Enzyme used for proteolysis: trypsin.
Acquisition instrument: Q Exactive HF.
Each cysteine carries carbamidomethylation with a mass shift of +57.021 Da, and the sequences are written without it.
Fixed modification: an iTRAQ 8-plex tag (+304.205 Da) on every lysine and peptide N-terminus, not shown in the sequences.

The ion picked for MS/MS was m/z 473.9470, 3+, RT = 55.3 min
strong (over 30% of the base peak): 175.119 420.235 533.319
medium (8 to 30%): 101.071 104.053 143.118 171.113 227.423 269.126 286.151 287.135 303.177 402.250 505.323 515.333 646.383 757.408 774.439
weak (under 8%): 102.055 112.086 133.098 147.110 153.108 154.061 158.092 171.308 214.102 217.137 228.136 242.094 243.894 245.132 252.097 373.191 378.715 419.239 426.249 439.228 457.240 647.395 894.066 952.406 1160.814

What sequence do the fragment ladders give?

The neutral mass of the precursor (m/z 473.9470, 3+) is 1418.819 Da.

Beginning at water plus a proton (19.018), read the y ions from the C-terminus:
y1 175.119: +156.101 = R
y2 303.177: +128.058 = Q
y3 402.250: +99.073 = V
y4 515.333: +113.083 = L/I
y5 646.383: +131.050 = M
y6 774.439: +128.056 = Q
Step from the final y ion to the whole peptide (MH+): 645.39 = a gap that this step does not resolve

For the b series, read from the N-terminus and start from a proton (1.007):
b1 420.235: +419.228 = D with the terminal +304.21
b2 533.319: +113.084 = L/I

Given the precursor mass, the b ion at 533.319 and the y ion at 774.439 break bonds that are 113.08 apart: L/I

Match: DLIQMLVQR, calculated mass 1418.822 Da. The steps do not tell L from I, so the letters chosen there are not shown by the ladders.

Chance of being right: 99%
Assignments:
101.07 → Q immonium
104.05 → M immonium
112.09 → R-NH3 immonium
158.09 → y1-NH3
175.12 → y1
217.14 → int(ML-CO)
228.14 → int(VQ)
245.13 → int(ML)
286.15 → y2-NH3
303.18 → y2
373.19 → int(IQM)
402.25 → y3
420.24 → b1
505.32 → a2
515.33 → y4
533.32 → b2
646.38 → y5
757.41 → y6-NH3
774.44 → y6